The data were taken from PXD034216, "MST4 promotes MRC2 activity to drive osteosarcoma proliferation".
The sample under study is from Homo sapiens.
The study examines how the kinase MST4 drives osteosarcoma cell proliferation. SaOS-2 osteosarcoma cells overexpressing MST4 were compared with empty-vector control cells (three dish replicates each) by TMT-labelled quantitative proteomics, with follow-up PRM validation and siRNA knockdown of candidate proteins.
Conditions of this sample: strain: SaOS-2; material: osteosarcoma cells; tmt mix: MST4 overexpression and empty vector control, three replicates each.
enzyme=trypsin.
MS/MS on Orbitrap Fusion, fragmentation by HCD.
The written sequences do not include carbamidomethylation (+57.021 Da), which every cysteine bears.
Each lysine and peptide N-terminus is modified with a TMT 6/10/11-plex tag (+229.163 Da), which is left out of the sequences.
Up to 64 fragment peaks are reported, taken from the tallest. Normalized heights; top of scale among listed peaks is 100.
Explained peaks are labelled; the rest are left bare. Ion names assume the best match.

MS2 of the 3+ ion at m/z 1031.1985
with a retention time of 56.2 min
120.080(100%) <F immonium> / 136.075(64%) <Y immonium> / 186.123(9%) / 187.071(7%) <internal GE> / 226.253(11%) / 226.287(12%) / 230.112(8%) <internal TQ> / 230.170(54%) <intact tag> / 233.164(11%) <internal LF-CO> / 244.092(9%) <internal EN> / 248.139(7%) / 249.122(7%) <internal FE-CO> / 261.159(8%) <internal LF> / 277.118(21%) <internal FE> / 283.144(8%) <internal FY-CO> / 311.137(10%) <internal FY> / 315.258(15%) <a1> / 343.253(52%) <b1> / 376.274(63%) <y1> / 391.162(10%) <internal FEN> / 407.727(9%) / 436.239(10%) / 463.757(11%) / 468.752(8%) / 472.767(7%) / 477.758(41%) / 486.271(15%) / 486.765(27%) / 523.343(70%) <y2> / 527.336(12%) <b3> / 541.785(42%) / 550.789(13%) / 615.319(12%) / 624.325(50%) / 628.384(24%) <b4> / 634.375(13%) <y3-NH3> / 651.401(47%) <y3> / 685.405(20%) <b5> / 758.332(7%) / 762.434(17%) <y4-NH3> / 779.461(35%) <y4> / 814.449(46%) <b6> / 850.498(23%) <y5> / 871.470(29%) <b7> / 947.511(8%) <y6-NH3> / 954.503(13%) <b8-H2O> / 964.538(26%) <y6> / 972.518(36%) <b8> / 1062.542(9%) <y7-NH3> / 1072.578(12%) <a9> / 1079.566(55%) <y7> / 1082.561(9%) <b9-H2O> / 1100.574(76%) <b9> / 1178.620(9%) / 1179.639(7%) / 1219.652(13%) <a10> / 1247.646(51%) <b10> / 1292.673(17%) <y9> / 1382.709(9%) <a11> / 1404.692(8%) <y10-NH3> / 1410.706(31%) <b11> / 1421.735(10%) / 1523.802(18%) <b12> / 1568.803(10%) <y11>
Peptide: LPSTGEGTQFYLFENVDNAQQFK
Posterior probability: 0.99
Mods: only the fixed ones
Calculated mass: 3090.5704 Da
Precursor error: +1.1 ppm
Share of listed intensity explained: 79%
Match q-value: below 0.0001
From protein: Heme oxygenase 2 (HMOX2, P30519)
Observed mass: 3090.574 Da